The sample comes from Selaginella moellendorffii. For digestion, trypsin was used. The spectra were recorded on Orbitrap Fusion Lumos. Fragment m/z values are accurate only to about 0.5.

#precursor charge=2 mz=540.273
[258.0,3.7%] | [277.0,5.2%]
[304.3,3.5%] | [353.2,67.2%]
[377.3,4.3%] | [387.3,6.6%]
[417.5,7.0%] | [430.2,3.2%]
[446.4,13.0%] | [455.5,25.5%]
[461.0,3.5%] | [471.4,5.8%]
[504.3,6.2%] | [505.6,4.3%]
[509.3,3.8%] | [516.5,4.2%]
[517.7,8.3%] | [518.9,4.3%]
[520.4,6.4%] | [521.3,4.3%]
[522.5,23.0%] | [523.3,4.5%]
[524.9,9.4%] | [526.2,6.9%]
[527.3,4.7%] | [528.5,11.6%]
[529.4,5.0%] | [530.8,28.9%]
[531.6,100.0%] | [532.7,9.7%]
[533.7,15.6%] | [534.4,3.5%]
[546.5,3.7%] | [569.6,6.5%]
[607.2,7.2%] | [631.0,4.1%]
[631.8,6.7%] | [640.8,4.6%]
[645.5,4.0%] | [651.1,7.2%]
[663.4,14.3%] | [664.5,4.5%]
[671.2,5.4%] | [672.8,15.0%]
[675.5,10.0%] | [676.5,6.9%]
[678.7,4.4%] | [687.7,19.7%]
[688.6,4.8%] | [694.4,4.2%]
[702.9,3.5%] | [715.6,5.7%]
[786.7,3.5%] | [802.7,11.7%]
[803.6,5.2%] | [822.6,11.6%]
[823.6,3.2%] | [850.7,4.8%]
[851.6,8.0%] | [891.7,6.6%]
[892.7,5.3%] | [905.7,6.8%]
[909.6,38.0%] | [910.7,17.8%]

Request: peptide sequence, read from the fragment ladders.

A precursor at m/z 540.273 with charge 2+ means a neutral mass of 1078.531 Da.

Series: y; read from: C-terminus; start: water plus a proton (19.018):
y2 304.3: +285.3 = a gap that may be E + R, or V + W (this step gives no order)
y3 417.5: +113.2 = L/I
y5 675.5: +258.0 = possibly E + E
y6 822.6: +147.1 = F
y7 909.6: +87.0 = S
Final y -> MH+: 169.9 = a gap that may be A + V, or G + L/I (this step gives no order)

b series (read from the N-terminus; start 1.007, a proton):
b(n) 534.4: +533.4 = a gap (residues unknown)
b(n) 663.4: +129.0 = E
b(n) 905.7: +242.3 = a gap that may be E + L/I, or K/Q + N (this step gives no order)
How far from the last b ion to MH+ minus water? 155.8 = R

Given the precursor mass, the b ion at 534.4 and the y ion at 675.5 break bonds that are 129.4 apart: E
Given the precursor mass, the b ion at 905.7 and the y ion at 304.3 break bonds that are 129.5 apart: E

What the steps support is [gap 169.9]SFEELER; they leave the rest open. Each L may be isoleucine.

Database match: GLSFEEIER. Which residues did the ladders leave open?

169.9 = GL (calculated 170.106)
The peptide's calculated mass is 1078.529 Da.

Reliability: almost certain
Fragment matches:
mz,ion
531.6,precursor-H2O²⁺
909.6,y7
455.5,y7²⁺
910.7,y7 M+1
663.4,b6
446.4,y7-H2O²⁺
822.6,y6
528.5,y4-H2O
675.5,y5
417.5,y3
905.7,b8
387.3,b4-H2O
891.7,y7-H2O
664.5,b6 M+1
516.5,b5-H2O
645.5,b6-H2O
534.4,b5
304.3,y2
823.6,y6 M+1